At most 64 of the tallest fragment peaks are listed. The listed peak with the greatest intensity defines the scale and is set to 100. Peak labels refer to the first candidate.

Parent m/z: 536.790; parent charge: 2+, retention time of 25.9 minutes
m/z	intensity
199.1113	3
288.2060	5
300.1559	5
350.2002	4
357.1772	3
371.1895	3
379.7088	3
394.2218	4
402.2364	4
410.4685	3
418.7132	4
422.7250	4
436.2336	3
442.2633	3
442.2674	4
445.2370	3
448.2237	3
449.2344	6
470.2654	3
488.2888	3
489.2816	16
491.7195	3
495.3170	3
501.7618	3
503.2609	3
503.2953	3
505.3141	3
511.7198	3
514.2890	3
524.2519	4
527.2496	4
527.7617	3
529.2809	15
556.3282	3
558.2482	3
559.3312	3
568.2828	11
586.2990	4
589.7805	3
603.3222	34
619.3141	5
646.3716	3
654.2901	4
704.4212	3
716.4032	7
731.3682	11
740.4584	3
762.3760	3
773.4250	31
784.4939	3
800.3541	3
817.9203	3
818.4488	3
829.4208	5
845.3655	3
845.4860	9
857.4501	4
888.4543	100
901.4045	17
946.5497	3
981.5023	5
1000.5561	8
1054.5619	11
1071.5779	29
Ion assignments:
288.2060: y2
489.2816: y4
603.3222: y5
716.4032: y6
773.4250: y7
888.4543: y8
300.1559: b3
357.1772: b4
470.2654: b5
586.2990: y5-NH3
442.2674: a5
Sequences that fit:
1. AIDGLNSNIR (99%)
Elemental formula: C44H77N15O16 | Share of listed intensity explained: 45% | Cleavages seen: 6 of 9 | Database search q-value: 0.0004

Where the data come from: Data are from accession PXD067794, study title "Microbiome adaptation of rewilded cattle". In terms of species, the sample is from Bos taurus. Conditions of this sample: material: feces; setting: rewilded free-ranging herd, forest and coastal foraging; extract: microbial cell protein, in-gel tryptic digest. The peptides come from proteins digested with trypsin. The data come from timsTOF Pro.